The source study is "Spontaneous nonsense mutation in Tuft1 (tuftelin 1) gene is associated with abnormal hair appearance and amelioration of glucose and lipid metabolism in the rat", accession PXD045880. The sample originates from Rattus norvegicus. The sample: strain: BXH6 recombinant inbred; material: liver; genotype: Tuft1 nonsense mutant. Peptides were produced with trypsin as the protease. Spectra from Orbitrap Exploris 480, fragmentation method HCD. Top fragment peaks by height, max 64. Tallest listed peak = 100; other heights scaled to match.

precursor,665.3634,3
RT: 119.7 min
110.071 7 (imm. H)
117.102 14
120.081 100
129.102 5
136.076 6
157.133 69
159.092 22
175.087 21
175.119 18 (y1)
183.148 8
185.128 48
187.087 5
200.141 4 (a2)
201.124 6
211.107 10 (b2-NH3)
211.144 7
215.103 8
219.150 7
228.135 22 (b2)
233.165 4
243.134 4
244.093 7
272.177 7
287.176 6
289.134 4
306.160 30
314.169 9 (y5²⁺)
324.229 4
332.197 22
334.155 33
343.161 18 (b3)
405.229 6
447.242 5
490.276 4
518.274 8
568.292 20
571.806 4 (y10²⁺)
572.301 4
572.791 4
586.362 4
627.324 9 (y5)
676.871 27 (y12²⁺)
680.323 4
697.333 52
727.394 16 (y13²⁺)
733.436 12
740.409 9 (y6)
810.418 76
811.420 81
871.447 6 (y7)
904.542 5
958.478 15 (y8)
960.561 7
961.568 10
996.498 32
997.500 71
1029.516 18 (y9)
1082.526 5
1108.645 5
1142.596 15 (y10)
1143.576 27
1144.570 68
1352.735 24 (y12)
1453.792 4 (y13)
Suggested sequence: VQDVVTPILASMISHIDR
Reliability: 0.99
Modified residues: none; Formula: C87H148N24O27S; Mass error: +0.9 ppm; Backbone bonds with an ion: 11 of 17; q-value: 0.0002; Stretches of unproven order: V1-Q2, P7-I8, S14-D17
Probably mixed in: AIFWIEYVMR/2 at m/z 664.35, with b2 185.13, y2 306.16, b3 332.20, y3 405.23, b4 518.27, y4 568.29, y5 697.33, y6 810.42, y7 996.50